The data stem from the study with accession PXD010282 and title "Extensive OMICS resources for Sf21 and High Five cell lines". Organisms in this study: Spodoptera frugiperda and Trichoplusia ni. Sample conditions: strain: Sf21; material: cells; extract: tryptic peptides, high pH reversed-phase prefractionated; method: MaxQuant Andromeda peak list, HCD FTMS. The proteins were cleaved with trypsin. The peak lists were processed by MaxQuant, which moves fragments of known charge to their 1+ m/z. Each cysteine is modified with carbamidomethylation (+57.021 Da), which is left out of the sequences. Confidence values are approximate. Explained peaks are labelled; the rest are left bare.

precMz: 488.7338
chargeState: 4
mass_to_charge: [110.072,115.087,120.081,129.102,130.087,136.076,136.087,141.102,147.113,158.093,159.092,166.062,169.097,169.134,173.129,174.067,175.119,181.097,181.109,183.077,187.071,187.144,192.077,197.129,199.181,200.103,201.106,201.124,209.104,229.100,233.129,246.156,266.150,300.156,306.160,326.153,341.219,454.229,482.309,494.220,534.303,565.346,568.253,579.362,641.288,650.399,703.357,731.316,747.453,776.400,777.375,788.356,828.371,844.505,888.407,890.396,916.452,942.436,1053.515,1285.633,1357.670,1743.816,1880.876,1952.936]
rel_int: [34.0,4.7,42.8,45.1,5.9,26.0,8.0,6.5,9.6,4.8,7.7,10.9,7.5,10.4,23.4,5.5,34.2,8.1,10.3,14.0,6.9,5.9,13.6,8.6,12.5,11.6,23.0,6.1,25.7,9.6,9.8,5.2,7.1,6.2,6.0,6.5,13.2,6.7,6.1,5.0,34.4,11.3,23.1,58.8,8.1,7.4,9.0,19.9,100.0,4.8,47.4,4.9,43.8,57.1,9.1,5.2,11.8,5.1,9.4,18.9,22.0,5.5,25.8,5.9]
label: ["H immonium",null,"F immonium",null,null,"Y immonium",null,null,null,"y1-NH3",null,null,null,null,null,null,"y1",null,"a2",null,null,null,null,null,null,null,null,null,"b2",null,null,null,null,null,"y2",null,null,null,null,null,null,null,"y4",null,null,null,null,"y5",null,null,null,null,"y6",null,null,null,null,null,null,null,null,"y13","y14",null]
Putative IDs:
* AHEERPEFKPYDFMR (confident, 99%)
Theoretical neutral mass: 1950.9047 Da | Backbone bonds with an ion: 7 of 14 | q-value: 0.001 | Taxon: Spodoptera frugiperda | Observed mass: 1950.906 Da | Residues whose order the peaks leave open: E3-K9, D12-F13